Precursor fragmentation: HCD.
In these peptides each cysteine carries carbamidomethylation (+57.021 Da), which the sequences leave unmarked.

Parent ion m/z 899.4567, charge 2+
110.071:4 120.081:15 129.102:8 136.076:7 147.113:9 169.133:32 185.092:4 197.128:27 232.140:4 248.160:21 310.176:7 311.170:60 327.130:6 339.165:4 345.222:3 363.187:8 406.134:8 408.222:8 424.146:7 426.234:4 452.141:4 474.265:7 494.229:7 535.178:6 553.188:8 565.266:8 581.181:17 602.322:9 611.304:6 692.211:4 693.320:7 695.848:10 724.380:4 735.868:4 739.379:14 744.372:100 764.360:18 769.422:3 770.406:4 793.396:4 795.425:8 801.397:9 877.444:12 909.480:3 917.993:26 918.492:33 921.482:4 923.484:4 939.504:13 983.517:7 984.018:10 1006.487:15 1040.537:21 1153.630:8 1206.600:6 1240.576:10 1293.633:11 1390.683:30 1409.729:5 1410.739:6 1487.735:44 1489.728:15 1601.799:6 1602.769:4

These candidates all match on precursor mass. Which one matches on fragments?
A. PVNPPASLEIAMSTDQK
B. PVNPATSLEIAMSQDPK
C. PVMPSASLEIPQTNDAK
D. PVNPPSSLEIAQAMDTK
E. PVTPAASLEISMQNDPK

D: PVNPPSSLEIAQAMDTK. Matched b and y fragment ions: 11 for A, 11 for B, 5 for C, 19 for D and 4 for E.

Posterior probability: 99%
Ions assigned:
ion	m/z
y1-H2O	129.102
y1	147.113
a2	169.133
int(PS)	185.092
b2	197.128
y2	248.160
b3	311.170
y3	363.187
b4	408.222
y4	494.229
y5	565.266
int(PPSSLE)	611.304
y6	693.320
y13++	695.848
y14++	744.372
y7	764.360
y15++	801.397
y8	877.444
y9	1006.487
y11	1206.600
y12	1293.633
y13	1390.683
y14	1487.735